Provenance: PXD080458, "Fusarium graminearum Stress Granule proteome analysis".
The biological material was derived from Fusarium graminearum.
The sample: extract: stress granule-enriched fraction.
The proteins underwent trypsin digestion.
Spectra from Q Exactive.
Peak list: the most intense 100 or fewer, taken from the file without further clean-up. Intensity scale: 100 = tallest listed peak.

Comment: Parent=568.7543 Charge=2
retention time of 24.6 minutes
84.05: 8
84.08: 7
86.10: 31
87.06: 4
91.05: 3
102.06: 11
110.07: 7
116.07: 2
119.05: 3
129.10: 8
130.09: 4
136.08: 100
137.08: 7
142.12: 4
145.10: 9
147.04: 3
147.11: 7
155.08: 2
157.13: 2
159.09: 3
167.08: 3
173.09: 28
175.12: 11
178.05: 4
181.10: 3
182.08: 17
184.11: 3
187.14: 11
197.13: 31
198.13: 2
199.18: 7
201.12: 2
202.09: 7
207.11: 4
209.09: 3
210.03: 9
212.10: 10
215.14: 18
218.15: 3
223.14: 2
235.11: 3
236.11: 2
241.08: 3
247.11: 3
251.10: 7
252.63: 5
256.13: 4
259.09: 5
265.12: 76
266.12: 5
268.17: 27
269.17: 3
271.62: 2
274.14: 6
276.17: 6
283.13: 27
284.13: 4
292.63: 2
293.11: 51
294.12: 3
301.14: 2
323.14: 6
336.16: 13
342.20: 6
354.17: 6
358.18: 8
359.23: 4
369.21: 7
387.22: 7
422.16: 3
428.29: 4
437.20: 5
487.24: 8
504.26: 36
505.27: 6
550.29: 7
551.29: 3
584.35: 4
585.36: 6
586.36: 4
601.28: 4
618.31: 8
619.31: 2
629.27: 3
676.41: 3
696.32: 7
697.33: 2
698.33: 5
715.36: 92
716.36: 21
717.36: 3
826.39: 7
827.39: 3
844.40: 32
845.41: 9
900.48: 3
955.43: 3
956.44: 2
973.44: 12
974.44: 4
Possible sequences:
- YEEPNPMTR (0.99)
Chemical formula: C48H73N13O17S
Mass error: -2.4 ppm
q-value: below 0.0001
Organism: Gibberella zeae
Neutral mass: 1135.494 Da
Order taken from the database: P6-M7
Marked peaks:
175.12  y1
276.17  y2
504.26  y4
252.63  y4^2+
618.31  y5
715.36  y6
358.18  y6^2+
844.40  y7
973.44  y8
293.11  b2
422.16  b3
487.24  y4-NH3
601.28  y5-NH3
301.14  y5-NH3^2+
698.33  y6-NH3
826.39  y7-H2O
955.43  y8-H2O
265.12  a2
184.11  int. PN-CO
212.10  int. PN
241.08  int. EE-H2O
259.09  int. EE
84.05  Imm-E-H2O
87.06  Imm-N
102.06  Imm-E
136.08  Imm-Y
137.08  Imm-Y isotope
266.12  a2 isotope
294.12  b2 isotope
505.27  y4 isotope
619.31  y5 isotope
716.36  y6 isotope
717.36  y6 2nd isotope
827.39  y7-H2O isotope
845.41  y7 isotope
956.44  y8-H2O isotope
974.44  y8 isotope